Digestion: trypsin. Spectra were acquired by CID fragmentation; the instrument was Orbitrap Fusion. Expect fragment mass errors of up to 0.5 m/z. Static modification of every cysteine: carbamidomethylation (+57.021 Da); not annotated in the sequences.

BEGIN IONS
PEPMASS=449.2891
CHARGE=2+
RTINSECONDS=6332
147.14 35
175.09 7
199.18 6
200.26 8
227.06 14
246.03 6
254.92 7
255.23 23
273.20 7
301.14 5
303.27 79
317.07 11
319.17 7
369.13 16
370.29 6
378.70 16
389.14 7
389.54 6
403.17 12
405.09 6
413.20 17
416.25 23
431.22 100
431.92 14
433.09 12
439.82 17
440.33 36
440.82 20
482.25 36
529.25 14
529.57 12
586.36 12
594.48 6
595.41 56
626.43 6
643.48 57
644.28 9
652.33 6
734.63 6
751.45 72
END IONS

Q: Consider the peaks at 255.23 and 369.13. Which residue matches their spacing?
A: Gap: 113.90 | Match: asparagine (N) | Residue mass: 114.04

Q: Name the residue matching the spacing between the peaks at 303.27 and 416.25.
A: The interval measures 112.98 and matches leucine or isoleucine (L/I), residue mass 113.08.

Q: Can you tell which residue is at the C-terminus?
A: K (lysine).

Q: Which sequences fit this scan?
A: (+27.99)-LINLLGVK
ID confidence: good
Competing matches: none close

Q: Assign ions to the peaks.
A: 147.14 -> y1, 227.06 -> a2, 255.23 -> b2, 303.27 -> y3, 369.13 -> b3, 378.70 -> y7²⁺, 416.25 -> y4, 440.33 -> parent-H2O²⁺, 482.25 -> b4, 529.25 -> y5, 595.41 -> b5, 626.43 -> y6-NH3, 643.48 -> y6, 652.33 -> b6, 751.45 -> b7

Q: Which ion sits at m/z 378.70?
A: m/z: 378.70 | Ion: y7²⁺ | Description: the last 7 residues (INLLGVK), charge 2+

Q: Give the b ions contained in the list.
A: b2, b3, b4, b5, b6 and b7.

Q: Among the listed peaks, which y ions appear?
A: y1, y3, y4, y5, y6 and y7.